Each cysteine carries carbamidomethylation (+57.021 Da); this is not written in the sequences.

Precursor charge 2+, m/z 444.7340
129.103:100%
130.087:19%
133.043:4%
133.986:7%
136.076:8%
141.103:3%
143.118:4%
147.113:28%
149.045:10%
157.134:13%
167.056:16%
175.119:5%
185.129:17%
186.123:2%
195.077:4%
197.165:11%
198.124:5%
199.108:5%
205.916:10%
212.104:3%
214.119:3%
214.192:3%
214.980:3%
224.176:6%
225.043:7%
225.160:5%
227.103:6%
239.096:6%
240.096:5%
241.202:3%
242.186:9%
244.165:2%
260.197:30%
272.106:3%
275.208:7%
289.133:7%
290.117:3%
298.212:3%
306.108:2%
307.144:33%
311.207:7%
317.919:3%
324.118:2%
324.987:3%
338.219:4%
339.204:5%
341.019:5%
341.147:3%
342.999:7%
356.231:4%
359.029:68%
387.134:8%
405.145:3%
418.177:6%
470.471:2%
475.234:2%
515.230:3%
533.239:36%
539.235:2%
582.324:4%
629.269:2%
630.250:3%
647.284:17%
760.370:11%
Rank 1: KLNPECK
Estimated confidence: almost certain
Modifications: only the fixed ones
Elemental formula: C37H65N11O12S
Calculated monoisotopic mass: 887.4535 Da
Error: -0.0 ppm
Explained intensity: 51%
Backbone bonds with an ion: 5 of 6
Precursor neutral mass: 887.453 Da
Fragment annotation:
y1-H2O: 129.103
y1-NH3: 130.087
Imm-C(cam): 133.043
y1: 147.113
a2: 214.192
b2-H2O: 224.176
b2-NH3: 225.160
b2: 242.186
y2-H2O: 289.133
y2-NH3: 290.117
y2: 307.144
b3-H2O: 338.219
b3-NH3: 339.204
int NPE: 341.147
b3: 356.231
int PEC: 387.134
y3-H2O: 418.177
y4-H2O: 515.230
y4: 533.239
b5: 582.324
y5-H2O: 629.269
y5-NH3: 630.250
y5: 647.284
y6: 760.370

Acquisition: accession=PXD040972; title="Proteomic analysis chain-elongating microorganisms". Conditions of this sample: organism: Clostridium kluyveri-dominated enrichment culture; material: cell pellet; medium: mineral medium. Digested with trypsin. MS instrument: Q Exactive | fragmentation: HCD.